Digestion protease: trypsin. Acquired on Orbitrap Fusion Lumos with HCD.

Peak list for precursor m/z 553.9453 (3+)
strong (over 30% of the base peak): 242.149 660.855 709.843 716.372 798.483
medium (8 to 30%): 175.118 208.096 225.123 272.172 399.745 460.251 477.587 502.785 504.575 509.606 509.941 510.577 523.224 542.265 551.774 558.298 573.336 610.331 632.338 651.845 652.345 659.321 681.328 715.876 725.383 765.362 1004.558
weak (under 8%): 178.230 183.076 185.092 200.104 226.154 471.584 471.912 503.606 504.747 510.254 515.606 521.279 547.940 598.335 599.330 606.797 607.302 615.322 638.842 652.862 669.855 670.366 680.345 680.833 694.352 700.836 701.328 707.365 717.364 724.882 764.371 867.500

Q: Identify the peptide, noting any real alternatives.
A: LQTSQHS(+79.97)PKLGVER - 0.99

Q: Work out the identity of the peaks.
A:
175.118 y1+
225.123 b2-NH3+
226.154 internal PK
242.149 b2+
399.745 y7++
460.251 y4+
502.785 y9-H3PO4++
547.940 prec-H2O+++
551.774 y9++
573.336 y5+
606.797 y10-H2O++
607.302 y10-H2O++ isotope
610.331 y11-H3PO4++
659.321 y11++
660.855 y12-H3PO4++
700.836 y12-H2O++
701.328 y12-NH3++
709.843 y12++
724.882 y13-H3PO4++
725.383 y13-H3PO4++ isotope
764.371 b7-H3PO4+
765.362 y13-NH3++
798.483 y7+
867.500 y8-H3PO4+
1004.558 y9-H3PO4+

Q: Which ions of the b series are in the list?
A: b2.

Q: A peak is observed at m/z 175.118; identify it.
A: Assignment for m/z 175.118: y1+, i.e. the last residue (R), charge 1+.